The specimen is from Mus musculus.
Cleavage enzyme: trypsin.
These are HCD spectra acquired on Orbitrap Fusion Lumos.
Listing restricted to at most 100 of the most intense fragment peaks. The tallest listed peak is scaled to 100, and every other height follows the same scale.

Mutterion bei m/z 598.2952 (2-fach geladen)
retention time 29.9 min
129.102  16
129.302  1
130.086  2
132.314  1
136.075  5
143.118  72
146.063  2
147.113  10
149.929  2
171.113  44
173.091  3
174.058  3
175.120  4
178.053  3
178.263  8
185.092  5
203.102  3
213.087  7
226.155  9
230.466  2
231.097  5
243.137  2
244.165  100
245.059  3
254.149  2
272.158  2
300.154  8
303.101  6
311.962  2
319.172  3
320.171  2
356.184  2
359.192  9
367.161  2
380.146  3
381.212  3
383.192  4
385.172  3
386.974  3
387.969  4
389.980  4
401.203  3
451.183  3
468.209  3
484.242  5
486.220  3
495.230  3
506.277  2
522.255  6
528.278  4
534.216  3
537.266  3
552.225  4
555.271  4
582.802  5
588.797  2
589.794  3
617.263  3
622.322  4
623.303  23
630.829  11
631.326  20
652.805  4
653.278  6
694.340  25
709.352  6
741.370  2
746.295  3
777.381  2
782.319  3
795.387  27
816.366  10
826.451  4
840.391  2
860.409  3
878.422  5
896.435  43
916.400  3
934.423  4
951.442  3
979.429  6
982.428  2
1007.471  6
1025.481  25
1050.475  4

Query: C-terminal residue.
Lysine [K].

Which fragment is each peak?
147.11 = y(1), 244.17 = y(2), 359.19 = y(3), 522.26 = y(4), 623.30 = y(5), 694.34 = y(6), 795.39 = y(7), 896.44 = y(8), 1025.48 = y(9), 171.11 = b(2), 300.15 = b(3), 401.20 = b(4), 129.10 = y(1)-H2O, 130.09 = y(1)-NH3, 226.16 = y(2)-H2O, 777.38 = y(7)-H2O, 878.42 = y(8)-H2O, 1007.47 = y(9)-H2O, 383.19 = b(4)-H2O, 484.24 = b(5)-H2O, 555.27 = b(6)-H2O, 934.42 = b(9)-H2O, 143.12 = a(2), 272.16 = a(3), 173.09 = internal-TA, 185.09 = internal-DP-CO, 203.10 = internal-TT, 213.09 = internal-DP, 231.10 = internal-ET, 380.15 = internal-TYD, 451.18 = internal-ATYD, 136.08 = imm. Y

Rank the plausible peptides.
{"GLETTATYDPK": "confident, 99%"}

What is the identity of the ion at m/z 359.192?
m/z 359.192 is labelled y(3), which refers to the last 3 residues (DPK), charge 1+.

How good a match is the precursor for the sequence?
Theoretical m/z 598.2957; mass error -0.8 ppm.

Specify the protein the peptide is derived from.
Peroxisomal acyl-coenzyme A oxidase 1 (Acox1, Q9R0H0), residues 149 to 159 (shared; other genes: 2).

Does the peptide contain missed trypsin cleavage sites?
Missed sites: 0.